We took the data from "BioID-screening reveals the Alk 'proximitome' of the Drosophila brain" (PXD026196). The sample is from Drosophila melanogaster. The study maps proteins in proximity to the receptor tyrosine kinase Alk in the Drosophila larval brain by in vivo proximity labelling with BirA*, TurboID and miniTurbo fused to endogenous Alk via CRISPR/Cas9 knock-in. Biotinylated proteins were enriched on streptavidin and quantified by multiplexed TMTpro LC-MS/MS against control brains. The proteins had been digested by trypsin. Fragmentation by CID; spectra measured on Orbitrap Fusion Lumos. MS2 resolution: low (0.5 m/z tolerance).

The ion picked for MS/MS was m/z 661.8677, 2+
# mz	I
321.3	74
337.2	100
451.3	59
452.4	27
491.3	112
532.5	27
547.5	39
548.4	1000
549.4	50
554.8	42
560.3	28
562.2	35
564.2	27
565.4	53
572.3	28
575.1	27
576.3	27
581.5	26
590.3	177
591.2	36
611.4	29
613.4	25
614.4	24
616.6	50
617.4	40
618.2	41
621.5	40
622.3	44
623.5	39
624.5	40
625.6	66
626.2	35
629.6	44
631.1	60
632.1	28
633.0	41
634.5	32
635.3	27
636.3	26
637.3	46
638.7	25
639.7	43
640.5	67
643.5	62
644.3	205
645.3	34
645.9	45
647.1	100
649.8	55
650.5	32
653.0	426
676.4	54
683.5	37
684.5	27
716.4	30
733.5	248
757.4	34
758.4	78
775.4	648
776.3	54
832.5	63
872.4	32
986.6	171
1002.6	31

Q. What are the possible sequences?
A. VDFEVGQPK(tmtpro) (prob. 0.99)

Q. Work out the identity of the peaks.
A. 451.3 = y1, 548.4 = y2, 676.4 = y3, 733.5 = y4, 832.5 = y5, 491.3 = b4, 590.3 = b5, 647.1 = b6, 775.4 = b7, 872.4 = b8, 716.4 = y4-NH3, 572.3 = b5-H2O, 757.4 = b7-H2O, 758.4 = b7-NH3, 653.0 = precursor-H2O^2, 549.4 = y2 isotope, 591.2 = b5 isotope, 776.3 = b7 isotope

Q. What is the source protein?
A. GM14617p (Mccc1, Q9V9T5), residues 602 to 610.